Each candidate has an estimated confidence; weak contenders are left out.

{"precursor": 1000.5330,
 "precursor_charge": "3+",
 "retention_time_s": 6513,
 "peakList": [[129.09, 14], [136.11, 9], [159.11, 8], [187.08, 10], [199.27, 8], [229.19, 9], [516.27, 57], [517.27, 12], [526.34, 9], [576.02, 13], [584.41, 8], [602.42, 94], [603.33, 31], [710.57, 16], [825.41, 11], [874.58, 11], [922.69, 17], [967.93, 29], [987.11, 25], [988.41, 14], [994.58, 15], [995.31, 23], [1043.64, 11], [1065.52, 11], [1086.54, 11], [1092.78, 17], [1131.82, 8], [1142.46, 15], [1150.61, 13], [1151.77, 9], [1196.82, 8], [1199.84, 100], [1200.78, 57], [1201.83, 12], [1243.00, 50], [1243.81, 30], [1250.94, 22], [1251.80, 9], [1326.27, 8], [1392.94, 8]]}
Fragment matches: 602.42 -> y6; 1043.64 -> y10; 1243.00 -> y23²⁺; 516.27 -> b4; 825.41 -> b7; 526.34 -> b9²⁺; 1150.61 -> b10; 576.02 -> b10²⁺; 922.69 -> b16²⁺; 1092.78 -> b19²⁺; 1142.46 -> b20²⁺; 1199.84 -> b21²⁺; 129.09 -> y1-H2O; 584.41 -> y6-H2O; 710.57 -> b13-H2O²⁺ or b6; 994.58 -> precursor-H2O³⁺; 136.11 -> imm. Y; 517.27 -> b4 iso1; 603.33 -> y6 iso1; 1151.77 -> b10 iso1
Suggested sequence: (ac)-TRTDPPDLLVSTVYQDIKVVDPGLTSK (0.90)
PTMs: acetylation on the N-terminus
Monoisotopic mass: 2998.5863 Da
Mass error: -3.0 ppm
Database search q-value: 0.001
Precursor neutral mass: 2998.577 Da
Order not fixed by the main ion series: T1-D4, P5-D7, S11-D16, K18-V19, P22-K27

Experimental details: Species of origin: Mus musculus. Experimental condition: strain: Swiss; material: brain synaptic membrane fraction; time: postnatal day 15. Cleavage enzyme: trypsin. MS/MS on Orbitrap Fusion, fragmentation by HCD. Expect fragment mass errors of up to 0.5 m/z.